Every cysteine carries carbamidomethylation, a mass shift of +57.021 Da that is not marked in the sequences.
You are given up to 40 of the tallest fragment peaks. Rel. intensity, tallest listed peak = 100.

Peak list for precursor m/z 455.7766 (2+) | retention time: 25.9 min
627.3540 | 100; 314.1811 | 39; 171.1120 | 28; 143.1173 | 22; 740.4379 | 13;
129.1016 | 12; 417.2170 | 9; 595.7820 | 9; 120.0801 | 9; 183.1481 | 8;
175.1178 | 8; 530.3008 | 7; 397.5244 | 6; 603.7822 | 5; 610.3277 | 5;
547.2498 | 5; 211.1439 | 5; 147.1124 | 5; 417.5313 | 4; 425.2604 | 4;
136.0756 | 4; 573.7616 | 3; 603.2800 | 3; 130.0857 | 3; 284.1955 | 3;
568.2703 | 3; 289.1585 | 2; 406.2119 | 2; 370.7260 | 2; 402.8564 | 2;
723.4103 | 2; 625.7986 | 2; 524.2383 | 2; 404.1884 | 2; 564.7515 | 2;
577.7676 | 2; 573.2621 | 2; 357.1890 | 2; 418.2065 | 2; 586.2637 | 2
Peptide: AVIPIQNR
Certainty: 0.99
PTMs: none
Chemical formula: C40H71N13O11
Calculated monoisotopic mass: 909.5396 Da
Backbone bonds with an ion: 6 of 7
From protein: Chromatin target of PRMT1 protein C-terminal domain-containing protein (CELE_Y92H12BR.2, Q9BPN9)
Protein positions: 79-86
Organism: Caenorhabditis elegans
Order not shown by the fragments: A1-V2
Labelled peaks: 175.1178 [y1], 289.1585 [y2], 417.2170 [y3], 530.3008 [y4], 627.3540 [y5], 314.1811 [y5^2], 740.4379 [y6], 370.7260 [y6^2], 171.1120 [b2], 284.1955 [b3], 610.3277 [y5-NH3], 723.4103 [y6-NH3], 143.1173 [a2], 183.1481 [internal-IP-CO], 211.1439 [internal-IP]

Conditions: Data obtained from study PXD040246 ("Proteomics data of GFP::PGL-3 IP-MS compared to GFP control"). Organism: Caenorhabditis elegans. Sample conditions: material: embryos; treatment: heat stress (26 °C); extract: GFP-Trap immunoprecipitation. The protein sample was treated with trypsin for digestion. Fragment spectra were generated by HCD and measured on Orbitrap Exploris 480.